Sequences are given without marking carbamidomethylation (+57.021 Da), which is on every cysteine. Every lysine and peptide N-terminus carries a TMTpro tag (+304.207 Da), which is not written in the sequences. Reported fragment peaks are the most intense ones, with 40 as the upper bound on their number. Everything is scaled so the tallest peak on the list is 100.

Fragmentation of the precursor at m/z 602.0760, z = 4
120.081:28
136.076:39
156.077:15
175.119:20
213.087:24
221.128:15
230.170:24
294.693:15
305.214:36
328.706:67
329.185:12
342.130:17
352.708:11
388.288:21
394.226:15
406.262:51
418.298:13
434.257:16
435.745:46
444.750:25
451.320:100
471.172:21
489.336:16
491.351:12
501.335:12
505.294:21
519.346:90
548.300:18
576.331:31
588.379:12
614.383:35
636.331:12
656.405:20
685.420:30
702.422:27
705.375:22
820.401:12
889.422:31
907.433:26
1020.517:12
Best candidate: TIHMTFVPDEEVGGHK
Estimated confidence: 0.99
Formula: C95[13C]14H171N23[15N]4O31S
Theoretical neutral mass: 2404.2706 Da
Precursor error: +1.8 ppm
Cleavages seen: 9 of 15
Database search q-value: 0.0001
Residues the ladder does not order: F6-V7, P8-V12
Assigned peaks: 451.320 y1, 588.379 y2, 294.693 y2++, 702.422 y4, 636.331 y9++, 406.262 b1, 519.346 b2, 656.405 b3, 328.706 b3++, 394.226 b4++, 444.750 b5++, 501.335 b2-H2O, 435.745 b5-H2O++, 491.351 a2, 213.087 internal-PD, 342.130 internal-PDE, 471.172 internal-PDEE, 120.081 immonium F, 305.214 intact tag

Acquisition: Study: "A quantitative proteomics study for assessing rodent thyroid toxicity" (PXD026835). Sample organism: Rattus norvegicus. Recorded for this sample: strain: Wistar (RjHan:WI), male; material: liver; fraction: 2. Peptides were generated by digestion with trypsin. The measurements used Q Exactive HF as the mass spectrometer and HCD for fragmentation.